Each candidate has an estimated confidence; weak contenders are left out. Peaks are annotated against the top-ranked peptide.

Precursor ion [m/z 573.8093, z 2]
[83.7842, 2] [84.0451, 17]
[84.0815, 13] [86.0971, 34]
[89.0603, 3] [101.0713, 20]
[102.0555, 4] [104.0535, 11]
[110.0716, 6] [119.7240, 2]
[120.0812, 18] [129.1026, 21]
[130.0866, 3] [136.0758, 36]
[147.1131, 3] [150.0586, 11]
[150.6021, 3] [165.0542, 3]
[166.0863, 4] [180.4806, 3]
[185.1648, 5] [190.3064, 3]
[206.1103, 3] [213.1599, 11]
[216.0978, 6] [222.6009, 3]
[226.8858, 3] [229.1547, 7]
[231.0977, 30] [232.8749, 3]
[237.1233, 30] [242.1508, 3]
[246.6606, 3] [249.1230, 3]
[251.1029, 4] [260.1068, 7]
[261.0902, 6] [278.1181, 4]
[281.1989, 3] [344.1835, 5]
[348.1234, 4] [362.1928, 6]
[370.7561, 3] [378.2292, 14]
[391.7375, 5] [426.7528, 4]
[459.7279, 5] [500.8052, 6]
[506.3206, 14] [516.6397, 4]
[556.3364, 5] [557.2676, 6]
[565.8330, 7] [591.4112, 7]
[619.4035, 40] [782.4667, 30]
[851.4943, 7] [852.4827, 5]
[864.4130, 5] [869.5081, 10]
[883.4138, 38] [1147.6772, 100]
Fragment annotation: 150.06: y1 +M | 278.12: y2 +Q | 506.32: b4 | 619.40: b5 +I | 782.47: b6 +Y | 391.74: b6(2+) | 869.51: b7 +S | 260.11: y2-H2O | 261.09: y2-NH3 | 348.12: y3-NH3 | 851.49: b7-H2O | 852.48: b7-NH3 | 591.41: a5 | 84.05: immonium Q-NH3 | 86.10: immonium L/I | 101.07: immonium Q | 104.05: immonium M | 110.07: immonium H | 136.08: immonium Y
Interpretation: HRVLIYSQM
Confidence: 99%
Other contenders: none close
Modifications: none
Formula: C51H83N15O13S
Monoisotopic mass: 1145.6015 Da
Protein match: Chromatin-remodeling ATPase INO80 (INO80, Q9ULG1)
Position in protein: 1118-1126
Protein's organism: Homo sapiens

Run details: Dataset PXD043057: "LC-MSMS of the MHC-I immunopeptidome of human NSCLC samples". Organism: Homo sapiens. Measurement was carried out with no protease digestion. For these measurements the instrument was orbitrap.